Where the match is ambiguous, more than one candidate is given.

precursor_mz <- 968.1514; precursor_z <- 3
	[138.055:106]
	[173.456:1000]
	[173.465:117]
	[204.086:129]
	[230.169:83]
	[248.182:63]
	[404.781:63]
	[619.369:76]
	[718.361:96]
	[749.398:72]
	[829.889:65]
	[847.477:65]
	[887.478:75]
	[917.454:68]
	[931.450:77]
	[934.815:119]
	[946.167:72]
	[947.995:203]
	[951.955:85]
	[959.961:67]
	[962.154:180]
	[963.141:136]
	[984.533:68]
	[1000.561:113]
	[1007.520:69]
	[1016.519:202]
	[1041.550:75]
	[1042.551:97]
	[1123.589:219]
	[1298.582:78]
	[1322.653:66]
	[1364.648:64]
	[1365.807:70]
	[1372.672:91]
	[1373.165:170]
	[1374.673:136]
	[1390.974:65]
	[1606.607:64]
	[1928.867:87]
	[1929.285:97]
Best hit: [TMT6plex]-SQNQVTIHSQDQEHGHK[Succinyl]ENK[TMT6plex] - 40%
Identified fragments:
cleaved tag 230.17
y3 619.37
y9++ 718.36
y4 847.48
b6 887.48
b14++ 931.45
y13++ 951.96
b15++ 959.96
prec-H2O+++ 962.15
y5 984.53
b7 1000.56
y6 1041.55
y6 M+1 1042.55

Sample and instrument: Sampled organism(s): Homo sapiens. Sample details: material: sperm from semen; clinical group: normal. Protease: trypsin. These are HCD spectra acquired on Orbitrap Fusion.